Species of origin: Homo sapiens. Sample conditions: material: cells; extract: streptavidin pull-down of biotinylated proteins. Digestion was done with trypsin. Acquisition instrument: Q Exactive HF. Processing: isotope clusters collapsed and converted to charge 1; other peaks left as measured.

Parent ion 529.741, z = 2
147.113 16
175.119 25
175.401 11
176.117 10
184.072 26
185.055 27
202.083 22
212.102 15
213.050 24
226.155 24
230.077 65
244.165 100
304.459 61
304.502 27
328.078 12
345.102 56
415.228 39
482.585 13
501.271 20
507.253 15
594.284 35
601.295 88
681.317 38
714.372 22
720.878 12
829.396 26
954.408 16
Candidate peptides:
#1 NDDIADGNPK: near certain
Chemical formula: C42H67N13O19
Bonds covered: 6 of 9
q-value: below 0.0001
Fragment ions:
m/z 244.17: y2
m/z 601.30: y6
m/z 230.08: b2
m/z 345.10: b3
m/z 415.23: y4
m/z 829.40: y8
m/z 213.05: b2-17
m/z 226.16: y2-18
m/z 202.08: a2
m/z 714.37: y7
m/z 147.11: y1
m/z 212.10: int. NP
m/z 328.08: b3-17